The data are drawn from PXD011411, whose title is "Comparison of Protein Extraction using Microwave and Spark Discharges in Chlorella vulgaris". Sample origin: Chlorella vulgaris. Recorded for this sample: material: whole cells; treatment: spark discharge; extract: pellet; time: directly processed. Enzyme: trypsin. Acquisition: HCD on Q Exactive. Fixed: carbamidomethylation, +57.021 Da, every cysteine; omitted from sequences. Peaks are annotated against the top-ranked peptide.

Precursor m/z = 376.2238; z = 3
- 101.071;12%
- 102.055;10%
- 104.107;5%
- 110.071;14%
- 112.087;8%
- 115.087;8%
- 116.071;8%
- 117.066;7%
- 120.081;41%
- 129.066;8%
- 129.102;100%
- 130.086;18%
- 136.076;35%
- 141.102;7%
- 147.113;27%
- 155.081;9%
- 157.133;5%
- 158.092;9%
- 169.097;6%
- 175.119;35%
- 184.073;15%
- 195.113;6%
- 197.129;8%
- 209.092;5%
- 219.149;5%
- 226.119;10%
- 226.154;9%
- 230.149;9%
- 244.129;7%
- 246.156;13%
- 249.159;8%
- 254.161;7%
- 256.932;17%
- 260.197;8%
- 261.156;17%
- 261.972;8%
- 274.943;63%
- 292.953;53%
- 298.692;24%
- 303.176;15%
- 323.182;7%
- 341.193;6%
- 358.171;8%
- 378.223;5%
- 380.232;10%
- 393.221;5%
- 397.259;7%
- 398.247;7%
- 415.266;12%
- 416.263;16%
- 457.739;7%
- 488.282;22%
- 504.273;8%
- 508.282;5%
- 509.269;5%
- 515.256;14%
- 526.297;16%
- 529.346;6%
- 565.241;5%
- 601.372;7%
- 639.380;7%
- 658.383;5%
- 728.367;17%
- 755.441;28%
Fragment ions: 147.113 -> y1 +K | 261.156 -> y2 +N | 488.282 -> y4 +IN | 601.372 -> y5 +L | 226.154 -> b2 +KP | 526.297 -> b5 +ATQ | 639.380 -> b6 +L | 129.102 -> y1-H2O | 130.086 -> y1-NH3 | 244.129 -> y2-NH3 | 358.171 -> y3-NH3 | 380.232 -> b4-H2O | 508.282 -> b5-H2O | 509.269 -> b5-NH3 | 101.071 -> imm Q
Sequences that fit:
- KPATQLINNK 99%
Modifications: none | Chemical formula: C49H87N15O15 | Precursor error: -0.9 ppm | Bonds covered: 5 of 9